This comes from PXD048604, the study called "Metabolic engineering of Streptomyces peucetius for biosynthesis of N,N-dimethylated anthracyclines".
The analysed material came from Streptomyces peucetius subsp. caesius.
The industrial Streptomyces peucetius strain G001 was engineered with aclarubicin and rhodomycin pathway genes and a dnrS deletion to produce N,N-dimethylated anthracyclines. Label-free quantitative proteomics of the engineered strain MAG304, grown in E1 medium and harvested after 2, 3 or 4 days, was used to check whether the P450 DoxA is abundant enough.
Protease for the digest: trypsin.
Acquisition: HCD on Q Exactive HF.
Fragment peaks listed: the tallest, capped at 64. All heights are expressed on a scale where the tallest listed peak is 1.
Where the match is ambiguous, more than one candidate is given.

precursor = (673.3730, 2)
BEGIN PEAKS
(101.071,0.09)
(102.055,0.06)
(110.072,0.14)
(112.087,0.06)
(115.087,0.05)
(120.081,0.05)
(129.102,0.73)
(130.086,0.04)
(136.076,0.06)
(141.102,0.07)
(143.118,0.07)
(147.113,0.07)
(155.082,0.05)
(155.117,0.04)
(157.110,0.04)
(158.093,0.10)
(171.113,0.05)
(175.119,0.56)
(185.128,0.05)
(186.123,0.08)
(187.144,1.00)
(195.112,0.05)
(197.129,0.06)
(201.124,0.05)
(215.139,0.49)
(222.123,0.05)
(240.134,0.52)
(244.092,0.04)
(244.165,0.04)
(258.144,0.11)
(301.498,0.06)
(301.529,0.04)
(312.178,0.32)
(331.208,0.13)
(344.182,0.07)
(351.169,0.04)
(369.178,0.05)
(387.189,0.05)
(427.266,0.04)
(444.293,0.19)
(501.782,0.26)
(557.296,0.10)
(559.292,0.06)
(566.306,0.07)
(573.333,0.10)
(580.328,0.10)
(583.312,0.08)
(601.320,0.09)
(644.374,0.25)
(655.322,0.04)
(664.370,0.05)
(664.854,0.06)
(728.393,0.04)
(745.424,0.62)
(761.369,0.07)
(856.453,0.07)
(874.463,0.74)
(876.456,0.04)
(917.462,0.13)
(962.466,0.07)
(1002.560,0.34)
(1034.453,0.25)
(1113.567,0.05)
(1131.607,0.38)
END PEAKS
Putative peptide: TLEKETAELGVR (confidence 0.99)
Modifications: none; Elemental formula: C57H100N16O21; Precursor error: +4.9 ppm; Bond coverage: 9 of 11; Residues whose order the peaks leave open: T1-L2, G10-V11
Ions assigned:
ion	m/z
y1	175.119
y3	331.208
y4	444.293
y5	573.333
y6	644.374
y7	745.424
y8	874.463
y9	1002.560
y9^2	501.782
y10	1131.607
y10^2	566.306
b2	215.139
b3	344.182
b5	601.320
y1-18	157.110
y1-17	158.093
y4-17	427.266
y7-17	728.393
y8-18	856.453
y10-18^2	557.296
b2-18	197.129
b5-18	583.312
a2	187.144
precursor-18^2	664.370
precursor-17^2	664.854
internal LG-28	143.118
internal LG	171.113
internal EK-18	240.134
internal EK	258.144
internal EKE-18	369.178
internal EKE	387.189
E immonium	102.055
R-17 immonium	112.087